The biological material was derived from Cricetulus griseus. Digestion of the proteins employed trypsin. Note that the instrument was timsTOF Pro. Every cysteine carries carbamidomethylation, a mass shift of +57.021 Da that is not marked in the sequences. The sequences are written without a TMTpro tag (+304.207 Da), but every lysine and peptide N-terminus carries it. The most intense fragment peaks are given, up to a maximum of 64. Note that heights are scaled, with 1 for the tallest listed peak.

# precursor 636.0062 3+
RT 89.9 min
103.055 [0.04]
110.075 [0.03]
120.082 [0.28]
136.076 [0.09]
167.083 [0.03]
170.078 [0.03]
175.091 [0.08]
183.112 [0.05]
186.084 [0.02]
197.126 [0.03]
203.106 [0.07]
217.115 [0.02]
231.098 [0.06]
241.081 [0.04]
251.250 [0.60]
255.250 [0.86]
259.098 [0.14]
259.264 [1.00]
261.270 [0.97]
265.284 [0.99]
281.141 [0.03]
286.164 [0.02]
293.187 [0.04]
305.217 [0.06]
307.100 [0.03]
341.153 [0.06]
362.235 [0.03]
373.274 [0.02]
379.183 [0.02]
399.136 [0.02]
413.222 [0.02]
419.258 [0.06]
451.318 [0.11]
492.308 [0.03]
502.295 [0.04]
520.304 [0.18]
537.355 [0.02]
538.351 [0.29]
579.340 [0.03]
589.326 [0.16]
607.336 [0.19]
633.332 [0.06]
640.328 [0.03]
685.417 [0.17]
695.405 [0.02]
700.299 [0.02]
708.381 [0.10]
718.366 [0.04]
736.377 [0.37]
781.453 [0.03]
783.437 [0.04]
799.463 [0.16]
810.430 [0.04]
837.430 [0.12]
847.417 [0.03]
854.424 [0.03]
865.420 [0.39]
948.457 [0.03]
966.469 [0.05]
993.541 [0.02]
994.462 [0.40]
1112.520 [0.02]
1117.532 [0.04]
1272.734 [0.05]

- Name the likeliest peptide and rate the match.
  GGTSEEEINFSK
How sure: 0.99
Runners-up: nothing close

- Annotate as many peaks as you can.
  imm. F 120.082
b1 362.235
b2 419.258
y1 451.318
a3 492.308
b3-H2O 502.295
b3 520.304
y2 538.351
a4 579.340
b4-H2O 589.326
b4 607.336
y3 685.417
a5 708.381
b5-H2O 718.366
b5 736.377
y4-H2O 781.453
y4 799.463
a6 837.430
b6-H2O 847.417
b6 865.420
a7 966.469
b7 994.462

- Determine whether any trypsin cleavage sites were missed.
  Zero missed sites.

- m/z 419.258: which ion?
  m/z 419.258 is labelled b2, which refers to the first 2 residues (GG), charge 1+.

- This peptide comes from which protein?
  Liver carboxylesterase 1-like protein (H671_3g9582, A0A061ID92), residues 821 to 832 (shared; other genes: 2).

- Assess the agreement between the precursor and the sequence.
  Using the theoretical m/z of 636.0065, one obtains an error of -0.5 ppm.